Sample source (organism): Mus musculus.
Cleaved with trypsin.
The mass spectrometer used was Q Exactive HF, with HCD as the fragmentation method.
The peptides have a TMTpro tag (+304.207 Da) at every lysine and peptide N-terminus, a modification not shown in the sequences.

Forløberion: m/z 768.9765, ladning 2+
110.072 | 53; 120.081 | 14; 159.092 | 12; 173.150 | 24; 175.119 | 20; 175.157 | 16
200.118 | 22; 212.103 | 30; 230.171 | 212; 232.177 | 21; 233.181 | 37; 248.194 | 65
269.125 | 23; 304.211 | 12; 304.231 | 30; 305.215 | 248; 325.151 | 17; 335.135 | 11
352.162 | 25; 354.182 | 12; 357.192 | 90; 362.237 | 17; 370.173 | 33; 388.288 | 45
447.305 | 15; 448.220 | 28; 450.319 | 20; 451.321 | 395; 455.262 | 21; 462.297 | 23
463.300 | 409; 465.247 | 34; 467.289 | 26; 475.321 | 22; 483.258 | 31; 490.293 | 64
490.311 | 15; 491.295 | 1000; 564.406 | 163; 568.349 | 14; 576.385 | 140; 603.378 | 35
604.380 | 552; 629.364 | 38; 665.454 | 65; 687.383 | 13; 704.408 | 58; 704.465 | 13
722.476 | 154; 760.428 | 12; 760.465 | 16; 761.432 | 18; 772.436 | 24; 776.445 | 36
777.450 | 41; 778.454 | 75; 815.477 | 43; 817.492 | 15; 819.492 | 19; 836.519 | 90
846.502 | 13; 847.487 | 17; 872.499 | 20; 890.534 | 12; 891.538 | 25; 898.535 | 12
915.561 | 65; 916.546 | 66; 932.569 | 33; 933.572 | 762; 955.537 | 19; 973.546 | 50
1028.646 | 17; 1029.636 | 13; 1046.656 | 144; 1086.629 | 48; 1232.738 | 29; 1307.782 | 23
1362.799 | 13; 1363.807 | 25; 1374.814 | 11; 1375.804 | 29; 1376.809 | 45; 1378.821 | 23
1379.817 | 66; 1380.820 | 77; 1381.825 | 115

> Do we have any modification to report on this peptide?
None.

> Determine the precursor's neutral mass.
1535.938 Da, which is the difference m/z − 1.00728 multiplied by 2.

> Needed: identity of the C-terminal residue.
The residue is lysine (K).

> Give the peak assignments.
451.32 (y1+), 564.41 (y2+), 665.45 (y3+), 722.48 (y4+), 836.52 (y5+), 933.57 (y6+), 467.29 (y6++), 1046.66 (y7+), 491.30 (b1+), 604.38 (b2+), 815.48 (b4+), 872.50 (b5+), 973.55 (b6+), 1086.63 (b7+), 704.47 (y4-H2O+), 819.49 (y5-NH3+), 915.56 (y6-H2O+), 916.55 (y6-NH3+), 1028.65 (y7-H2O+), 1029.64 (y7-NH3+), 955.54 (b6-H2O+), 463.30 (a1+), 576.39 (a2+), 760.47 (precursor-NH3++), 212.10 (int(PN)), 269.13 (int(PNG)), 370.17 (int(PNGT)), 483.26 (int(PNGTL)), 159.09 (immonium W), 305.22 (cleaved tag)

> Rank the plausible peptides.
WLPNGTLK [0.99]

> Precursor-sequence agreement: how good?
From the calculated m/z, 768.9733, an error of +4.1 ppm follows.

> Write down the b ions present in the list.
b1, b2, b4, b5, b6 and b7.

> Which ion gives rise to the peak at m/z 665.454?
The m/z 665.454 peak is y3+, meaning the last 3 residues (TLK), charge 1+.